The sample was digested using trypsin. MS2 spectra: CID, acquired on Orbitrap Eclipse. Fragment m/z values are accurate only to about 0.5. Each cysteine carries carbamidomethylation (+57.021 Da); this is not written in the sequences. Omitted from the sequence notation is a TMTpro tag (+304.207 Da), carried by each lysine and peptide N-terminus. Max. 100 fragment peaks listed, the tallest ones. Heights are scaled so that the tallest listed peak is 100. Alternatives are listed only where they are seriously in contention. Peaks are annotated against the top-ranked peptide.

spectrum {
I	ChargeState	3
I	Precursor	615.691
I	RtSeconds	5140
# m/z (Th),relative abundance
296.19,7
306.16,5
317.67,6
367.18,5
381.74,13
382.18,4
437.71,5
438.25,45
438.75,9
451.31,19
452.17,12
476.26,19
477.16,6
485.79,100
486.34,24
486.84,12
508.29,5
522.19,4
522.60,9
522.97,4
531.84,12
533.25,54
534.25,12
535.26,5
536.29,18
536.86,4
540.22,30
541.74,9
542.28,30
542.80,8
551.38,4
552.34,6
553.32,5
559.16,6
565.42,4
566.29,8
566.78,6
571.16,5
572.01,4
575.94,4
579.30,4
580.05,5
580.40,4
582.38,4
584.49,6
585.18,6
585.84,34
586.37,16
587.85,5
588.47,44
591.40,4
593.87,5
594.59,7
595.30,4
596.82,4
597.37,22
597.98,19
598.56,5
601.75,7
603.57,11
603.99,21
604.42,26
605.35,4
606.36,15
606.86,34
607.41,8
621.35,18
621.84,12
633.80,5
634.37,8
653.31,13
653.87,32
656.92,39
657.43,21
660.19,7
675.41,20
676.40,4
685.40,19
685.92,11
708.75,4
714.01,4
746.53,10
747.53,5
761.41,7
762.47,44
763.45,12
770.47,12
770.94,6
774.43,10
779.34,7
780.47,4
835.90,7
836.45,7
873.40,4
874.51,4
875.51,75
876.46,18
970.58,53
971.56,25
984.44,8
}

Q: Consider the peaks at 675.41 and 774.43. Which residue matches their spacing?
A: Observed difference: 99.02. Matching residue: valine (V). Residue mass: 99.07.

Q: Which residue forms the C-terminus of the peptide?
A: The residue is arginine (R).

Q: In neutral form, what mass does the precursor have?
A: Using (m/z − 1.00728) × 3, the mass is 1844.051 Da.

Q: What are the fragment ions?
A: 306.16 is y2+; 476.26 is y4+; 533.25 is y5+; 604.42 is y6+; 675.41 is y7+; 774.43 is y8+; 970.58 is y10+; 485.79 is y10++; 542.28 is y11++; 634.37 is b3+; 762.47 is b4+; 875.51 is b5+; 536.29 is b7++; 585.84 is b8++; 621.35 is b9++; 656.92 is b10++; 685.40 is b11++; 770.47 is b13++; 606.36 is a3+ or y12++; 477.16 is y4+ iso1; 534.25 is y5+ iso1; 605.35 is y6+ iso1; 763.45 is b4+ iso1; 876.46 is b5+ iso1; 971.56 is y10+ iso1

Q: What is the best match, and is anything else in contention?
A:
1) ETVQIPVVAAGGLMR | 99%